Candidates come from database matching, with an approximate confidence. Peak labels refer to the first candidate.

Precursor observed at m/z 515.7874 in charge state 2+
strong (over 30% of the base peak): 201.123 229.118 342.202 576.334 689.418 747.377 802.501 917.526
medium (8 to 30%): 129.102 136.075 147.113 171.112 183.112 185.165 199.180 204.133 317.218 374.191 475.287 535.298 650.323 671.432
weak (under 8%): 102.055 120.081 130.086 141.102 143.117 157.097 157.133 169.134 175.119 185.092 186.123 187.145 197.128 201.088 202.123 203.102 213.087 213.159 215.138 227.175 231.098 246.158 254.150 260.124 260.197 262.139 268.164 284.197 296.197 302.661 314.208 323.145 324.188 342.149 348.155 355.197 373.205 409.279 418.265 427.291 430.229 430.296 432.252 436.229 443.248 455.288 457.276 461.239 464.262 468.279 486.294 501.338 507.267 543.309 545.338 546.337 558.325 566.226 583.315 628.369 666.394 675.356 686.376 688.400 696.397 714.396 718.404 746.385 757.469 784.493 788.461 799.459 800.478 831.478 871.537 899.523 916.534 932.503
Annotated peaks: 175.12 -> y1; 246.16 -> y2; 464.26 -> y4; 535.30 -> y5; 650.32 -> y6; 747.38 -> y7; 374.19 -> y7++; 171.11 -> b2; 284.20 -> b3; 143.12 -> a2; 120.08 -> immonium F
Plausible peptides:
  LGLPDAAFAR	0.90
Modified residues: none
Error: -0.5 ppm
Bonds covered: 7 of 9
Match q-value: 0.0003
Neutral mass: 1029.560 Da
Another precursor seems to contribute: IDIITGTLGK, 2+, precursor 515.81. Ions: 147.11 -> y1; 204.13 -> y2; 229.12 -> b2; 317.22 -> y3; 342.20 -> b3; 418.27 -> y4; 455.29 -> b4; 475.29 -> y5; 576.33 -> y6; 689.42 -> y7; 802.50 -> y8; 917.53 -> y9

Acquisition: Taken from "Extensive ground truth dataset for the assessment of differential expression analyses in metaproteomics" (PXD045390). Digested with trypsin. Acquired on Orbitrap Exploris 480 with HCD.